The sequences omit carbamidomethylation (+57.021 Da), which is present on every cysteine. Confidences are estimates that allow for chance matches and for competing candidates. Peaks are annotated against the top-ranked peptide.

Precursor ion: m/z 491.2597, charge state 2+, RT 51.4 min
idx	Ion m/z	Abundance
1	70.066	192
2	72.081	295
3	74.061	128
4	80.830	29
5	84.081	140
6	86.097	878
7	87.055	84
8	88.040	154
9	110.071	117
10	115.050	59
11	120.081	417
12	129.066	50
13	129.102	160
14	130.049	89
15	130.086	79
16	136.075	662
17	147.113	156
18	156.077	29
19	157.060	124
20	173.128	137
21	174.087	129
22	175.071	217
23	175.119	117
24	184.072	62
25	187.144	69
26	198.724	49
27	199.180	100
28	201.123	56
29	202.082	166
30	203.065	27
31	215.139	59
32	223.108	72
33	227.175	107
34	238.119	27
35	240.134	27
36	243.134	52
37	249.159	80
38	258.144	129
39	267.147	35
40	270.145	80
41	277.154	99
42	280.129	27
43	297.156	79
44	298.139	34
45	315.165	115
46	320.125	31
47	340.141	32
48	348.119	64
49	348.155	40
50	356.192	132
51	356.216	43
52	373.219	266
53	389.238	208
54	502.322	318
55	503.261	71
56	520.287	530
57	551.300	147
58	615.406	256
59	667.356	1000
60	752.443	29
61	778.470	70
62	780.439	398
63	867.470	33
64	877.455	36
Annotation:
| m/z | ion |
|---|---|
| 175.119 | y1 |
| 373.219 | y3 |
| 520.287 | y4 |
| 667.356 | y5 |
| 780.439 | y6 |
| 867.470 | y7 |
| 202.082 | b2 |
| 315.165 | b3 |
| 356.192 | y3-NH3 |
| 503.261 | y4-NH3 |
| 184.072 | b2-H2O |
| 297.156 | b3-H2O |
| 298.139 | b3-NH3 |
| 87.055 | a1 |
| 174.087 | a2 |
| 173.128 | int SL-CO |
| 201.123 | int SL |
| 70.066 | imm P |
| 74.061 | imm T |
| 86.097 | imm L/I |
| 120.081 | imm F |
Leading candidate: NSLFFPTR
Probability: 99%
Other possibilities: none in contention
Modified residues: none; Molecular formula: C46H68N12O12; Cleavages seen: 6 of 7; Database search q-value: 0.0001; Measured neutral mass: 980.505 Da
Further peaks fit a co-eluting peptide: DSYLILEK, 2+, precursor 490.77. Ions: y1 147.113, b2 203.065, y3 389.238, y4 502.322, y5 615.406, y6 778.470

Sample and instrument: Organism of origin: Schistosoma mansoni. Reanalysis of shotgun proteomics data from dissected esophageal fragments of adult Schistosoma mansoni worms, aimed at characterising esophageal gland proteins (such as MEG proteins) as potential vaccine antigens. The original design compared esophageal fragments with the posterior male body as a reference proteome. Sample details: material: esophageal fragment of adult worm; time: adult, 45 days after mouse infection. The digest was prepared with trypsin. The spectra were recorded on Q Exactive HF.